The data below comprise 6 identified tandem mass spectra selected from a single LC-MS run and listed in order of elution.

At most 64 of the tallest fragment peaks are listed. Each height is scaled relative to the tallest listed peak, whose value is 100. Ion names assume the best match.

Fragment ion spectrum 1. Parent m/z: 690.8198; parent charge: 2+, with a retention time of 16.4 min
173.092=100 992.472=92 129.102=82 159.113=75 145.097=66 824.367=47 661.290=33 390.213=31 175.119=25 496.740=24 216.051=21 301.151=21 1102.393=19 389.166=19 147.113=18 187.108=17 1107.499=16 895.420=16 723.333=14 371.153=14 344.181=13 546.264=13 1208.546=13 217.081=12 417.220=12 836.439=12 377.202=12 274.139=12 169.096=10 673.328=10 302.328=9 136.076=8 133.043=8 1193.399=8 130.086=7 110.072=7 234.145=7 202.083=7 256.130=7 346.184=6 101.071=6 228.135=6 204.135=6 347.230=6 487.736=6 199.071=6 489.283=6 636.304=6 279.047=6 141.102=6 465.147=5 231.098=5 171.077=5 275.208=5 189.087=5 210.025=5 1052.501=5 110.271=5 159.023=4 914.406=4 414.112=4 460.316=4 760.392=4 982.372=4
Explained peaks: y1 = 147.11, y3 = 377.20, y5 = 636.30, y6 = 723.33, y8 = 895.42, y9 = 992.47, y9++ = 496.74, y10 = 1107.50, y11 = 1208.55, b2 = 173.09, b3 = 274.14, b4 = 389.17, y1-H2O = 129.10, y1-NH3 = 130.09, y9-H2O++ = 487.74, b3-H2O = 256.13, b4-H2O = 371.15, a2 = 145.10, internal-PA-CO = 141.10, internal-PA = 169.10, internal-TS-H2O = 171.08, internal-TS = 189.09, internal-TD-H2O = 199.07, internal-TD = 217.08, internal-TE = 231.10, immonium C(cam) = 133.04
Putative IDs: {"TATDPATSC[+57.0215]VTEK": "secure, 99%"}

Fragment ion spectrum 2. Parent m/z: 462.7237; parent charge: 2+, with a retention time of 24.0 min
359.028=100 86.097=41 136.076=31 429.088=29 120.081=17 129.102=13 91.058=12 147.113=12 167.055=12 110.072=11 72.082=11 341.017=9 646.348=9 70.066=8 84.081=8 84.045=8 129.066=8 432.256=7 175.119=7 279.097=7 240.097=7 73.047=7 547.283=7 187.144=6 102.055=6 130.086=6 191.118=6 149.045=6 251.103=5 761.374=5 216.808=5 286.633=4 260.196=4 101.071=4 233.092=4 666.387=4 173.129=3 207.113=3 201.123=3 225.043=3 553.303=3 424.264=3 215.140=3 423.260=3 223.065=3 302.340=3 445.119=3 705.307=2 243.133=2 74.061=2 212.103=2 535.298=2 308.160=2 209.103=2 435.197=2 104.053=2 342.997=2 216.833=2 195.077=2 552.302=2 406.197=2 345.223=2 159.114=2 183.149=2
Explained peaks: y1 = 175.12, y3 = 345.22, y4 = 432.26, y5 = 547.28, y6 = 646.35, y7 = 761.37, b2 = 279.10, a2 = 251.10, immonium V = 72.08, immonium L/I = 86.10, immonium Y = 136.08
Putative IDs: {"YDVDSLGR": "secure, 99%"}

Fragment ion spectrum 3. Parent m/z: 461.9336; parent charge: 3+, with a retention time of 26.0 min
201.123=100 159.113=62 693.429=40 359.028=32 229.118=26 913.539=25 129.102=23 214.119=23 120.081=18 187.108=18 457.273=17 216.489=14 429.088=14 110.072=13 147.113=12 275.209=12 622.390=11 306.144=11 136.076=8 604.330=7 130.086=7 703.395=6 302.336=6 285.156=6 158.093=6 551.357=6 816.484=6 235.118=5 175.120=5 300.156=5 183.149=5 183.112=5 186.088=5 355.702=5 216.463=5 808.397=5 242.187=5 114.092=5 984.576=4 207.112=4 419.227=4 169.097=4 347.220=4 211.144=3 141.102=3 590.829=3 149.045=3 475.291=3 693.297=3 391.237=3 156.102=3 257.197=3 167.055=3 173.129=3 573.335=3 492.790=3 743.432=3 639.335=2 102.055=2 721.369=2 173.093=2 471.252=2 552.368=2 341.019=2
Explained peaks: y1 = 147.11, y2 = 275.21, y4 = 475.29, y5 = 604.33, y6 = 703.40, y7 = 816.48, y8 = 913.54, y8++ = 457.27, y9 = 984.58, y9++ = 492.79, b2 = 187.11, b5 = 471.25, y1-H2O = 129.10, y1-NH3 = 130.09, y2-H2O = 257.20, y11-NH3++ = 590.83, b2-H2O = 169.10, a2 = 159.11, internal-VNA = 285.16, internal-PLVEEA = 639.34, immonium E = 102.06
Putative IDs: {"SVVNAPLVEEAKK": "secure, 99%"}
Likely also present: DIAAYIKK (2+), giving b2 = 229.12, b3 = 300.16, y4 = 551.36, y5 = 622.39, y6 = 693.43

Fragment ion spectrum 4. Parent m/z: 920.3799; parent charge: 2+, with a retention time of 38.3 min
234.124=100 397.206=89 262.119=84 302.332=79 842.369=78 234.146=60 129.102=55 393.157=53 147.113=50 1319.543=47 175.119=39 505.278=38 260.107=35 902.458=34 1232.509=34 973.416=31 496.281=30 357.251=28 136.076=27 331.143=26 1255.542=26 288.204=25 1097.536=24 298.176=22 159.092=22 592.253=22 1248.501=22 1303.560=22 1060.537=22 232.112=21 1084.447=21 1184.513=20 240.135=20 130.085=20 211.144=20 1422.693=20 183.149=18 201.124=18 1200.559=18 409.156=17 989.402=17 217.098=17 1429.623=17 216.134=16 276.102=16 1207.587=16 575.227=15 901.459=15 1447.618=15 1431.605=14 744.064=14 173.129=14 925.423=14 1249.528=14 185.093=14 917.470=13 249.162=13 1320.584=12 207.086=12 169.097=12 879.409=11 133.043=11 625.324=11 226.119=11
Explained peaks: y1 = 147.11, y2 = 234.15, y3 = 397.21, y4 = 496.28, y5 = 625.32, y7 = 842.37, y8 = 973.42, y10 = 1248.50, y11 = 1319.54, y12 = 1447.62, b2 = 262.12, b3 = 393.16, b5 = 592.25, y1-H2O = 129.10, y1-NH3 = 130.09, y2-H2O = 216.13, y9-NH3 = 1084.45, y10-CH4SO = 1184.51, y11-CH4SO = 1255.54, b5-NH3 = 575.23, a2 = 234.12, internal-MQ-CO = 232.11, internal-MQ = 260.11, internal-M[+15.9949]Q = 276.10, internal-MQA = 331.14, immonium C(cam) = 133.04, immonium Y = 136.08
Putative IDs: {"NFMQAM[+15.9949]QMGC[+57.0215]EVYSK": "probable, 90%", "NFMQAMQM[+15.9949]GC[+57.0215]EVYSK": "outside chance, 5%"}
The fragments leave the site open.

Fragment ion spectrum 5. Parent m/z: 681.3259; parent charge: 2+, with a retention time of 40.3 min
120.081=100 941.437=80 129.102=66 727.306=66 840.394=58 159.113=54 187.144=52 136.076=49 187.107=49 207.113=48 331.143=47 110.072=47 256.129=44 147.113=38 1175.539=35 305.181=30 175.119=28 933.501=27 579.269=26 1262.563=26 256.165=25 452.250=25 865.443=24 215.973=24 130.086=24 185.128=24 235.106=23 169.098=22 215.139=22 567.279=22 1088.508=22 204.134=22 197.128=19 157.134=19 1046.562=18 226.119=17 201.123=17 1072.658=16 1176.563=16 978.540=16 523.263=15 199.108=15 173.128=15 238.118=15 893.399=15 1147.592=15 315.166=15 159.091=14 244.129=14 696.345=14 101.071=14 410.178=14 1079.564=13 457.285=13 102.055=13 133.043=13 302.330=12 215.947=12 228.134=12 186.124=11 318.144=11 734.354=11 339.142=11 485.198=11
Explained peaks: y1 = 147.11, y2 = 204.13, y3 = 305.18, y4 = 452.25, y5 = 567.28, y6 = 727.31, y7 = 840.39, y8 = 941.44, y9 = 1088.51, y10 = 1175.54, y11 = 1262.56, b2 = 187.11, y1-H2O = 129.10, y1-NH3 = 130.09, y2-H2O = 186.12, y10-H2O++ = 579.27, b2-H2O = 169.10, b3-H2O = 256.13, a2 = 159.11, internal-TL-CO = 187.14, internal-TL-H2O = 197.13, internal-SF-CO = 207.11, internal-TL = 215.14, internal-SF = 235.11, immonium F = 120.08, immonium C(cam) = 133.04
Putative IDs: {"VSSFTLC[+57.0215]DFTGK": "secure, 99%"}

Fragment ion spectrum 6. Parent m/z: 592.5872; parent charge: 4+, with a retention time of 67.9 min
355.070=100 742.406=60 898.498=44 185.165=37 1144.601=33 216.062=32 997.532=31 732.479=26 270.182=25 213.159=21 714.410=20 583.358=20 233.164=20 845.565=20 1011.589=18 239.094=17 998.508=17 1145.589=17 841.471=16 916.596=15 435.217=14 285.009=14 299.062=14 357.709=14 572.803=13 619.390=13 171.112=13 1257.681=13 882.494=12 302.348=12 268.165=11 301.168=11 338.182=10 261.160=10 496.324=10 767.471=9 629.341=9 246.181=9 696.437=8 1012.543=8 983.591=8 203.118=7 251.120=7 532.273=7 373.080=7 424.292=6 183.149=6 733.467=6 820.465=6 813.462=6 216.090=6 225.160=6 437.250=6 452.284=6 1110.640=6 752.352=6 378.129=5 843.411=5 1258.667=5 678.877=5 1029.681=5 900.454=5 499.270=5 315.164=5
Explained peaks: y2 = 246.18, y4 = 496.32, y5 = 583.36, y6 = 696.44, y7 = 767.47, y8 = 882.49, y9 = 997.53, y9++ = 499.27, y10 = 1144.60, y10++ = 572.80, y11 = 1257.68, y11++ = 629.34, y12++ = 678.88, y15++ = 813.46, b3 = 435.22, b4 = 532.27, b5++ = 315.16, b6 = 742.41, b7 = 841.47, b8 = 898.50, b9 = 1011.59, b10 = 1110.64, a2 = 251.12, a6 = 714.41, a9 = 983.59, internal-LVG = 270.18, internal-LSH = 338.18, internal-FDD = 378.13, internal-SHLV = 437.25
Putative IDs: {"FMRPPLVGIVLFDDALSHLVK": "secure, 99%"}

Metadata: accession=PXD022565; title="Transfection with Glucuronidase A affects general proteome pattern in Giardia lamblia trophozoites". Source organism: Giardia duodenalis assemblage B. Trophozoite pellets lysed in 8 M urea, reduced, alkylated, acetone precipitated, trypsin digested; 500 ng injected in triplicate on EASY-nLC 1000 C18 60 min gradient, Q Exactive HF, top-15 data-dependent acquisition. Protease for the digest: trypsin. Acquisition: HCD on Q Exactive HF.